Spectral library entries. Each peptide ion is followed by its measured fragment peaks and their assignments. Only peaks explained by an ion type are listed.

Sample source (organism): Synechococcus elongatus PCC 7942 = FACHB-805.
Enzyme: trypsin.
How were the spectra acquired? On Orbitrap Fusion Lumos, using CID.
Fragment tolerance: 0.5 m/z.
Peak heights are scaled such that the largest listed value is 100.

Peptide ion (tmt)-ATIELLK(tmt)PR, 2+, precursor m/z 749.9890
272.13 10 y2
301.19 14 b1
402.25 20 b2
515.36 8 b3
614.60 39 b7++
629.45 24 y3
644.37 37 b4
645.46 13 b4 isotope
741.20 100 precursor-H2O++
757.58 12 b5
855.54 33 y5
856.62 13 y5 isotope
870.59 14 b6
871.58 8 b6 isotope
984.70 29 y6
985.63 15 y6 isotope
1097.71 15 y7
1098.80 9 y7 isotope
1198.73 24 y8
1199.82 14 y8 isotope
1227.89 12 b7
Probability correct: 0.99